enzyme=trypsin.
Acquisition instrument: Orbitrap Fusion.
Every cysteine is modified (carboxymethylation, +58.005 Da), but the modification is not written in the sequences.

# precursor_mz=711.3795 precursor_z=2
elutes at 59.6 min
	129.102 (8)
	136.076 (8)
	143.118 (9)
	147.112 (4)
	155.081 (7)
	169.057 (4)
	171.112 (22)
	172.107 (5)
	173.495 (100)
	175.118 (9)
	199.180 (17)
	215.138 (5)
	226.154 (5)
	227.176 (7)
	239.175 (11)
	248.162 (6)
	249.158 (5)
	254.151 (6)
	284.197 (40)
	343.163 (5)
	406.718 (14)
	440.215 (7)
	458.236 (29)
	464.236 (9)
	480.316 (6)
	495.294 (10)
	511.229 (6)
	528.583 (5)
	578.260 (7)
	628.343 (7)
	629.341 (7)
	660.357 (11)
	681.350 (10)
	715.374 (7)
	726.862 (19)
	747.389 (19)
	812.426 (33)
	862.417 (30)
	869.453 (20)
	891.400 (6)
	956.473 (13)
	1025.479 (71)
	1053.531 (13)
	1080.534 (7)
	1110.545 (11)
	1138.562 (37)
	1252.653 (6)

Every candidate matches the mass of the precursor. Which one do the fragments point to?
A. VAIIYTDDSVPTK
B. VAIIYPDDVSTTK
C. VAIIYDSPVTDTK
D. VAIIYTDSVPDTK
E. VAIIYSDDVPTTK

Best fit: C

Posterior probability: 0.99
Labelled peaks: 129.102 y1-H2O, 136.076 imm. Y, 143.118 a2, 147.112 y1, 171.112 b2, 248.162 y2, 284.197 b3, 464.236 y4, 660.357 y6, 747.389 y7, 862.417 y8, 1025.479 y9, 1138.562 y10